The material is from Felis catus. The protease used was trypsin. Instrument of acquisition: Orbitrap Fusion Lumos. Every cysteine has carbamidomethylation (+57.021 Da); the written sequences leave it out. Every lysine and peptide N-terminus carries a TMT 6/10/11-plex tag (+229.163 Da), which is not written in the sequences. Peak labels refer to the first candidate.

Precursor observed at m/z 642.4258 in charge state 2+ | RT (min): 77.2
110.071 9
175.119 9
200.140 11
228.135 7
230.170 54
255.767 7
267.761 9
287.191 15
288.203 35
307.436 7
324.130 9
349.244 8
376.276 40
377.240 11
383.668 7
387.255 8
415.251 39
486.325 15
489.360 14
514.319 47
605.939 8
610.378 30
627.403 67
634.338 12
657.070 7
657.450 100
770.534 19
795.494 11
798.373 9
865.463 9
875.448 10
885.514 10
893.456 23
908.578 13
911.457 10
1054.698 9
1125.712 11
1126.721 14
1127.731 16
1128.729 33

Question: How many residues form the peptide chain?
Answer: The peptide is 8 residues long.

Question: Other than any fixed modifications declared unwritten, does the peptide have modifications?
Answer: No modification to report.

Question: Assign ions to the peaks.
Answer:
y4 657.450
b4 627.403
intact tag 230.170
b3 514.319
y1 376.276
b2 415.251
b4-NH3 610.378
y5 770.534
a3 486.325
b1 287.191
y2 489.360
b7 908.578
internal QV-CO 200.140
b6 795.494
a2 387.255
internal QV 228.135

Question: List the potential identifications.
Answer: GQVLPALK - 99%
Apparently also in the isolation window: FQETGTIVVEGHELHEEDIR (4+), giving y1 175.119, y2 288.203, b3 634.338, y6 798.373, b6 893.456, y7 911.457